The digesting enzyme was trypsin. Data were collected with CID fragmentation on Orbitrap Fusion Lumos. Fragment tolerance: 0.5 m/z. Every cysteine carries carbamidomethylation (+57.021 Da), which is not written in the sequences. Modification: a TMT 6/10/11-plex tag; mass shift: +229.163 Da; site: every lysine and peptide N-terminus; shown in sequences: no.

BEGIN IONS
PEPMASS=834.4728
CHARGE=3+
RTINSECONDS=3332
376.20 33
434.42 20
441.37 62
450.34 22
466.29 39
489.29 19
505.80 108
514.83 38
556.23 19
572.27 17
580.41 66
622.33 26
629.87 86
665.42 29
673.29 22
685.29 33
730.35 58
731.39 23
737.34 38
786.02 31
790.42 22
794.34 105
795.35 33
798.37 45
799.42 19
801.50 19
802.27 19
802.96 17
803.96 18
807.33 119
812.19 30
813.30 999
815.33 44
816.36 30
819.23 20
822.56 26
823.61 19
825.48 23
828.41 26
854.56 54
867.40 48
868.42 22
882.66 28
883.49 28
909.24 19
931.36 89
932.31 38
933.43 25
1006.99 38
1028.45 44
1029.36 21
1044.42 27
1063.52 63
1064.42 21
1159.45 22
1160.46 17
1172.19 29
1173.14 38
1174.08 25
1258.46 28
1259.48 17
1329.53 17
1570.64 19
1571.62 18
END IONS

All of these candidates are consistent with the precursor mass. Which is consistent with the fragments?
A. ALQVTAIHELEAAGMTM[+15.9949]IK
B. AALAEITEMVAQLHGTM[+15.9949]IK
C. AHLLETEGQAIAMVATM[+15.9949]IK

AALAEITEMVAQLHGTM[+15.9949]IK, choice B.

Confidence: 99%
Ions assigned: 376.20 [y(1)], 489.29 [y(2)], 794.34 [y(5)], 931.36 [y(6)], 466.29 [y(6)²⁺], 1044.42 [y(7)], 622.33 [y(9)²⁺], 556.23 [b(4)], 685.29 [b(5)], 798.37 [b(6)], 1028.45 [b(8)], 1159.45 [b(9)], 580.41 [b(9)²⁺], 1258.46 [b(10)], 629.87 [b(10)²⁺], 1329.53 [b(11)], 665.42 [b(11)²⁺], 786.02 [b(13)²⁺], 854.56 [b(14)²⁺], 1006.99 [b(17)²⁺], 1063.52 [b(18)²⁺], 505.80 [b(8)-H2O²⁺], 795.35 [y(5) iso1], 799.42 [b(6) iso1], 932.31 [y(6) iso1], 1029.36 [b(8) iso1], 1160.46 [b(9) iso1], 1259.48 [b(10) iso1]